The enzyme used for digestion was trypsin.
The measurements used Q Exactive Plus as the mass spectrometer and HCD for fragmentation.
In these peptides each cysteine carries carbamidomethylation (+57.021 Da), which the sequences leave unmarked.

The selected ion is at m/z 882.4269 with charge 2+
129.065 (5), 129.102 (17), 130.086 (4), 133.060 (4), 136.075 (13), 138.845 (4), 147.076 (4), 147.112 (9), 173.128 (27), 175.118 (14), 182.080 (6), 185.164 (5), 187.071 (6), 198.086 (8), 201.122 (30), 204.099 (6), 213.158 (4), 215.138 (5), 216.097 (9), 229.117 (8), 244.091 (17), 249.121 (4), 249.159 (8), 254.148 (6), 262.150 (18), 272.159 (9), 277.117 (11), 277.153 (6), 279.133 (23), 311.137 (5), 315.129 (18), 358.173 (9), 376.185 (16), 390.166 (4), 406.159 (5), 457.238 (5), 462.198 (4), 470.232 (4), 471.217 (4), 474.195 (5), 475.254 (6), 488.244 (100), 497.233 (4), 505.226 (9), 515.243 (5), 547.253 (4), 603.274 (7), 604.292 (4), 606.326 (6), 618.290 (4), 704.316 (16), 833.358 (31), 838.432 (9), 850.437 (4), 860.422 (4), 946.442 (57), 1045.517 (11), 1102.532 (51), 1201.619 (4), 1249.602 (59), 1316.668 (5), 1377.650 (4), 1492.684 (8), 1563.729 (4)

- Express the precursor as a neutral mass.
  1762.839 Da, calculated as (m/z − 1.00728) × 2.

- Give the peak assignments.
  m/z 173.128: a2
m/z 175.118: y1
m/z 185.164: int. VI-CO
m/z 187.071: int. AD
m/z 201.122: b2
m/z 213.158: int. VI
m/z 216.097: int. DQ-CO
m/z 244.091: int. DQ
m/z 254.148: b3-H2O
m/z 272.159: b3
m/z 315.129: int. ADQ
m/z 462.198: int. ADQF
m/z 470.232: y4-H2O
m/z 471.217: y4-NH3
m/z 488.244: y4
m/z 497.233: b5-H2O
m/z 515.243: b5
m/z 603.274: y5
m/z 704.316: y6
m/z 833.358: y7
m/z 946.442: y8
m/z 1045.517: y9
m/z 1102.532: y10
m/z 1249.602: y11
m/z 1377.650: y12
m/z 1492.684: y13
m/z 1563.729: y14

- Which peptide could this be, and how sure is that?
  SLADQFGVIETDPTN[Deamidated]R (very likely)